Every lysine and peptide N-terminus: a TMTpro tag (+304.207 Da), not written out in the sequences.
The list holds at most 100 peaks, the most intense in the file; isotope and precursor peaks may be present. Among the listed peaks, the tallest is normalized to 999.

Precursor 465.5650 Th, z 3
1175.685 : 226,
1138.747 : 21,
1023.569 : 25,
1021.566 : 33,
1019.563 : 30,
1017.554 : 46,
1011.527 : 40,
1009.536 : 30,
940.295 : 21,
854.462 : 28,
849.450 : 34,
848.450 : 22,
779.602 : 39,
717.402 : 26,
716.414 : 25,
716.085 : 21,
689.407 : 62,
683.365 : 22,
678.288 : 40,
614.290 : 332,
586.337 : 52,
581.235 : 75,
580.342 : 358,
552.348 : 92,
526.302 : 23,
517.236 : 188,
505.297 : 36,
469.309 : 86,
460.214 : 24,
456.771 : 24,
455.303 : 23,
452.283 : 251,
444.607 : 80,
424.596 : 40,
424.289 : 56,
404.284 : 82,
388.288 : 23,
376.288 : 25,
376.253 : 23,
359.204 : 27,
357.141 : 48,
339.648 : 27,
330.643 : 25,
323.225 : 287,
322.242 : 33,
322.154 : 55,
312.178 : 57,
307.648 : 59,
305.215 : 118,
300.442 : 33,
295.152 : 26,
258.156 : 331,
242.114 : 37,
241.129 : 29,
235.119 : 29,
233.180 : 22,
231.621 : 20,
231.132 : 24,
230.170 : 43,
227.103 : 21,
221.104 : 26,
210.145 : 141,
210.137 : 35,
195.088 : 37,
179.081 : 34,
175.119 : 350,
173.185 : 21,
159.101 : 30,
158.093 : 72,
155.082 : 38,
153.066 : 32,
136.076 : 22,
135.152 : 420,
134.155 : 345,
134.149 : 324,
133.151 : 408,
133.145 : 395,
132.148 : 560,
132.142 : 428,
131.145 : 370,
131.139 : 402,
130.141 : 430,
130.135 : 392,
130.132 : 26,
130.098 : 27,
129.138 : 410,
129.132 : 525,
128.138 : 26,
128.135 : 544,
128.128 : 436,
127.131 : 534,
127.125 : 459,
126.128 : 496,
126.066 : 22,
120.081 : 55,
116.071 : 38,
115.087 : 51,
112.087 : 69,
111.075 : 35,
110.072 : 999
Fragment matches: 175.12 = y1 | 322.15 = y2 | 581.24 = y5 | 678.29 = y6 | 339.65 = y6(2+) | 452.28 = b1 | 580.34 = b2 | 717.40 = b3 | 359.20 = b3(2+) | 158.09 = y1-NH3 | 258.16 = y2-CH4SO | 153.07 = y2-NH3(2+) | 460.21 = y4-CH4SO | 517.24 = y5-CH4SO | 614.29 = y6-CH4SO | 307.65 = y6-CH4SO(2+) | 330.64 = y6-H2O(2+) | 424.29 = a1 | 552.35 = a2 | 689.41 = a3 | 155.08 = internal PG | 235.12 = internal HP | 242.11 = internal PGS | 357.14 = internal PGSD | 110.07 = imm. H | 112.09 = imm. R-NH3 | 120.08 = imm. F | 305.22 = cleaved tag | 126.13 = reporter ion | 127.13 = reporter ion | 127.13 = reporter ion | 128.13 = reporter ion | 128.14 = reporter ion | 128.14 = reporter ion | 129.13 = reporter ion | 129.14 = reporter ion | 130.13 = reporter ion | 130.14 = reporter ion | 130.14 = reporter ion | 131.14 = reporter ion | 131.15 = reporter ion | 132.14 = reporter ion | 132.15 = reporter ion | 133.15 = reporter ion | 133.15 = reporter ion | 134.15 = reporter ion | 134.16 = reporter ion | 135.15 = reporter ion | 111.08 = imm. H 13C
Leading candidate: FQHPGSDM[Oxidation]R
Assignment confidence: good, 95%
Modifications: oxidation on M8; Molecular formula: C53[13C]7H92N16[15N]2O18S; Monoisotopic mass: 1393.6733 Da; Share of listed intensity explained: 84%; Cleavages seen: 6 of 8; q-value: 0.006; Source protein: Caveolae-associated protein 2 (CAVIN2, O95810); Protein positions: 11-19; Precursor neutral mass: 1393.673 Da

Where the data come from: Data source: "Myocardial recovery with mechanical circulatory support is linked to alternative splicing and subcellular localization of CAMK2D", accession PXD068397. The biological material was derived from Homo sapiens. The peptides result from digestion with trypsin. Instrument = Q Exactive HF-X. Charge deconvolution was applied to those fragments whose charge was readable.